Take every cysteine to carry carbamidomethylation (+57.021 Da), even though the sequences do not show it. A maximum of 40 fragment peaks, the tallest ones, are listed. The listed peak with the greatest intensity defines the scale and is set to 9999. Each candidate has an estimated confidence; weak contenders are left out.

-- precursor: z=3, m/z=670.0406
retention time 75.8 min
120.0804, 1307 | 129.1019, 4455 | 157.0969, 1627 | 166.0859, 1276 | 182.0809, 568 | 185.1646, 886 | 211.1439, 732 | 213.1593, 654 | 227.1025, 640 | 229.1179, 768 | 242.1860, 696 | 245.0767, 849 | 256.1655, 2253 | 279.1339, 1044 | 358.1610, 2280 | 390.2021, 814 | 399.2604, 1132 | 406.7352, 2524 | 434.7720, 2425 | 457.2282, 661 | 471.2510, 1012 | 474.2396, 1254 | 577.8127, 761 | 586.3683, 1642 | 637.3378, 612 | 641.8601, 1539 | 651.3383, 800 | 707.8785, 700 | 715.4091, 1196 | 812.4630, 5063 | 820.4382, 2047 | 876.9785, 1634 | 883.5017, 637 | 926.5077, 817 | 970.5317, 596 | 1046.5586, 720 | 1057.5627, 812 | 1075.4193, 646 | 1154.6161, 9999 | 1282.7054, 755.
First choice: GVVLDEIKPSSAPELQAVR - 99%
Modifications: none | Calculated mass: 2007.1001 Da | Precursor error: -0.0 ppm | Explained intensity: 75% | Bonds covered: 11 of 18 | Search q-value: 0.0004 | Protein match: Coatomer subunit epsilon (COPE, O14579) | Taxon: Homo sapiens | Specificity: one end was not made by the enzyme | Order not fixed by the main ion series: G1-V2, D5-I7, L15-R19
Peak identities: 586.37 (y_5); 715.41 (y_6); 812.46 (y_7); 406.74 (y_7++); 883.50 (y_8); 970.53 (y_9); 1057.56 (y_10); 1154.62 (y_11); 577.81 (y_11++); 1282.71 (y_12); 641.86 (y_12++); 820.44 (y_15++); 876.98 (y_16++); 926.51 (y_17++); 157.10 (b_2); 256.17 (b_3); 129.10 (a_2); 185.16 (VL-CO internal); 213.16 (VL internal); 227.10 (PE internal); 229.12 (LD internal); 242.19 (IK internal); 245.08 (DE internal); 358.16 (LDE internal); 457.23 (VLDE internal)

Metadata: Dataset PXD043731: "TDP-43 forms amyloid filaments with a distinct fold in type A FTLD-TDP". The sample derives from Homo sapiens. Proteolysis: chymotrypsin. Spectra from Orbitrap Eclipse, fragmentation method HCD.